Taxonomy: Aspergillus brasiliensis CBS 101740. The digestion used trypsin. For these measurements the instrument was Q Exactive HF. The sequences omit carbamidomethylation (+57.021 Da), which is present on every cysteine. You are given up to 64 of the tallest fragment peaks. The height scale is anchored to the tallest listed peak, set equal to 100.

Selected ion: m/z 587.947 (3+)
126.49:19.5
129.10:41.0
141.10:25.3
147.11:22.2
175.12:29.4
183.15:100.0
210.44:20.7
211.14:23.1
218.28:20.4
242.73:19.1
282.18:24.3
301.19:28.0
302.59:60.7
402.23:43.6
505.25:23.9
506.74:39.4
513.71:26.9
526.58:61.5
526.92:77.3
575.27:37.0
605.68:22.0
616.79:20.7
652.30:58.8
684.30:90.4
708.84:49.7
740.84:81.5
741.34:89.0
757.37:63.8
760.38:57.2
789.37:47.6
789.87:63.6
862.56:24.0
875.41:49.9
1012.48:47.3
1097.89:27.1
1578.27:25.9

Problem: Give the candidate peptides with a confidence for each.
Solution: (ac)-AAPLAM(ox)HHDGATETGPK (secure, 99%)

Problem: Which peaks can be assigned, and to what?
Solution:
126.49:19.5 [unknown]
129.10:41.0 [y1-H2O]
141.10:25.3 [unknown]
147.11:22.2 [y1]
175.12:29.4 [unknown]
183.15:100.0 [unknown]
210.44:20.7 [unknown]
211.14:23.1 [unknown]
218.28:20.4 [unknown]
242.73:19.1 [unknown]
282.18:24.3 [int(APL)]
301.19:28.0 [y3]
302.59:60.7 [unknown]
402.23:43.6 [y4]
505.25:23.9 [unknown]
506.74:39.4 [y10++]
513.71:26.9 [unknown]
526.58:61.5 [y15+++]
526.92:77.3 [y15+++ 13C]
575.27:37.0 [y11++]
605.68:22.0 [unknown]
616.79:20.7 [unknown]
652.30:58.8 [y13-CH4SO++]
684.30:90.4 [y13++]
708.84:49.7 [y14-CH4SO++]
740.84:81.5 [y14++]
741.34:89.0 [y14++ 13C]
757.37:63.8 [y15-CH4SO++]
760.38:57.2 [y8]
789.37:47.6 [y15++]
789.87:63.6 [y15++ 13C]
862.56:24.0 [unknown]
875.41:49.9 [y9]
1012.48:47.3 [unknown]
1097.89:27.1 [unknown]
1578.27:25.9 [unknown]